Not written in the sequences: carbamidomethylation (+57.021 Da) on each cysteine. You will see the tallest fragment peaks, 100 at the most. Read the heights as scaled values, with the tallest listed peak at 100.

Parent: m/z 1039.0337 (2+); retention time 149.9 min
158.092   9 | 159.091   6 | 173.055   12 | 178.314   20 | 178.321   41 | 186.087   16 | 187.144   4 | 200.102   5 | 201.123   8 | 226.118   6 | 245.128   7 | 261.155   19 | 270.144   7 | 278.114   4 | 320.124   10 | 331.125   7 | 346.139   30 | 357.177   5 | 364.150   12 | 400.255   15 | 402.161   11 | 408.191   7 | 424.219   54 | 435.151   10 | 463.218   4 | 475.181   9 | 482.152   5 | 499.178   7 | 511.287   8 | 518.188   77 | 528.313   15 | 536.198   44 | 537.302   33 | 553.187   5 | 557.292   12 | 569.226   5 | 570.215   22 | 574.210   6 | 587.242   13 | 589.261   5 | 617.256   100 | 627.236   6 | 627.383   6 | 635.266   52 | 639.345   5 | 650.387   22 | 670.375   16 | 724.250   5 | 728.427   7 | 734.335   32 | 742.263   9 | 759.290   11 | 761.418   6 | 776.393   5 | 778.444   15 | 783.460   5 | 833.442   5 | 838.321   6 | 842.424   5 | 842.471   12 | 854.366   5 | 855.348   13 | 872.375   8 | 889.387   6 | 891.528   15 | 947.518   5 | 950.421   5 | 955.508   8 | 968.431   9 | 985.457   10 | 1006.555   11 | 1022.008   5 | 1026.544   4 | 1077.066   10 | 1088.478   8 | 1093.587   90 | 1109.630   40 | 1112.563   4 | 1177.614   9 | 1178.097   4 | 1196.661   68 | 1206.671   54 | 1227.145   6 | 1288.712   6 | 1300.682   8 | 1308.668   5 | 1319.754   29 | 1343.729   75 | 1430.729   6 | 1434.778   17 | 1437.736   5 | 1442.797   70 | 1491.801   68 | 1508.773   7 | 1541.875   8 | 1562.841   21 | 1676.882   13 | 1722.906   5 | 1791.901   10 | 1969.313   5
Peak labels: 400.255 [y4] | 528.313 [y5 +Q] | 627.383 [y6 +V] | 728.427 [y7 +T] | 842.471 [y8 +N] | 1109.630 [y11 +APV] | 1196.661 [y12 +S] | 1343.729 [y13 +F] | 1442.797 [y14 +V] | 1541.875 [y15 +V] | 173.055 [b1 +(carb)-E] | 320.124 [b2 +F] | 435.151 [b3 +D] | 536.198 [b4 +T] | 635.266 [b5 +V] | 734.335 [b6 +V] | 968.431 [b8 +FS] | 511.287 [y5-NH3] | 518.188 [b4-H2O] | 617.256 [b5-H2O] | 950.421 [b8-H2O] | 158.092 [internal-QG-CO] | 186.087 [internal-QG] | 201.123 [internal-TV] | 346.139 [internal-FDT-H2O] | 364.150 [internal-FDT] | 463.218 [internal-FDTV] | 639.345 [internal-PVNTVQ]
First choice: (carb)-EFDTVVFSAPVNTVQGPVK, probability 90%
Modified residues: carbamylation on the N-terminus; Formula: C94H145N23O30; Theoretical neutral mass: 2076.0528 Da; Cleavages seen: 13 of 18; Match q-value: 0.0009; Observed mass: 2076.053 Da; Order taken from the database: A9-V11, G16-K19

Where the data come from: Sample details: organism: Homo sapiens; method: Orbitrap Fusion Lumos, trypsin digest, EThcD. The protein sample was treated with trypsin for digestion. The fragments were produced by HCD.